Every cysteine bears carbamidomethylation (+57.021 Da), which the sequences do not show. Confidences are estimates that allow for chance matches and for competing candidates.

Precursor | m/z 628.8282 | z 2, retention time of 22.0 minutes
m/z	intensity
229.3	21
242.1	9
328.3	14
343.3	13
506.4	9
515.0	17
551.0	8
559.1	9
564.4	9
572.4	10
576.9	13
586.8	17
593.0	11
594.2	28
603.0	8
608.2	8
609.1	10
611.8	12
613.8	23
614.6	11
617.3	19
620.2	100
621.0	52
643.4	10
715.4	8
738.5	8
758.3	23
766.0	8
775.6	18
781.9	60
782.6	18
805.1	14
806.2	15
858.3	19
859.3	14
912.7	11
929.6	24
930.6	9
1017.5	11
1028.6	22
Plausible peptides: {"VEVANTDANPVK": 0.90}
PTMs: none
Elemental formula: C53H89N15O20
Matched intensity: 34%
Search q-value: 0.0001
Protein: Uncharacterized protein (B2M23_05350, A0AAC9QSZ7)
Species: Eubacterium limosum
Neutral mass: 1255.642 Da
Order not shown by the fragments: V1-E2, N5-T6, D7-N9, P10-K12
Peak labels: y3 = 343.3, y6 = 643.4, y8 = 858.3, y9 = 929.6, y10 = 1028.6, y10(2+) = 515.0, b2 = 229.3, b3 = 328.3, p-H2O(2+) = 620.2, y9 13C = 930.6

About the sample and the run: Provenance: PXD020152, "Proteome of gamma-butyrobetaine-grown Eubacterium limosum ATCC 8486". organism=Eubacterium limosum. The sample: strain: ATCC 8486; genome: CP019962.1; material: cells; treatment: gamma-butyrobetaine as growth substrate; dose: 50 mM; medium: defined anaerobic low salt medium. Proteolytic enzyme: trypsin. Recorded on Orbitrap Fusion. Fragments were measured at unit resolution, so match them within 0.5 m/z.